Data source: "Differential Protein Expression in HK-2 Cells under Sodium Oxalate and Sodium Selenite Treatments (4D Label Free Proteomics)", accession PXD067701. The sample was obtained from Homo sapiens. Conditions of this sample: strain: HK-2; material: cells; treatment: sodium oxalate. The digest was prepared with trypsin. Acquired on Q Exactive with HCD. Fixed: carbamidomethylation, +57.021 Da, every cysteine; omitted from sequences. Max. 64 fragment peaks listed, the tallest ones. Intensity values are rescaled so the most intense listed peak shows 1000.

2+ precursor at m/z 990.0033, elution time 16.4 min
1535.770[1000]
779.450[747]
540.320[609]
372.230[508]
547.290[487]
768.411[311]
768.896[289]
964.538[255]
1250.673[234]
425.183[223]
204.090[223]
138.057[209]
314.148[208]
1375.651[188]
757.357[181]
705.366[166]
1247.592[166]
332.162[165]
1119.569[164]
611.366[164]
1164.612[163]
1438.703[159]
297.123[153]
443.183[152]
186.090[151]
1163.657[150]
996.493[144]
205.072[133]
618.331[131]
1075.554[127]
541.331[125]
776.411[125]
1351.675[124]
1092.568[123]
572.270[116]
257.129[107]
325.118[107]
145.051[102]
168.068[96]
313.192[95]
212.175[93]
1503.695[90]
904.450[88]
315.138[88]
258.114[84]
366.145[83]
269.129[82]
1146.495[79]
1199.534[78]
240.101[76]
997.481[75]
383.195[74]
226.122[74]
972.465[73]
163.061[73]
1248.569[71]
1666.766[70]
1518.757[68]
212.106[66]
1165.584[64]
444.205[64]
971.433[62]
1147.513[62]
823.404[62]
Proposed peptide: LAQYQQQQSQASAPSTSR
Confidence: 80%
What each peak is:
  547.290 y5
  618.331 y6
  705.366 y7
  904.450 y9
  1247.592 y12
  1375.651 y13
  1503.695 y14
  1666.766 y15
  313.192 b3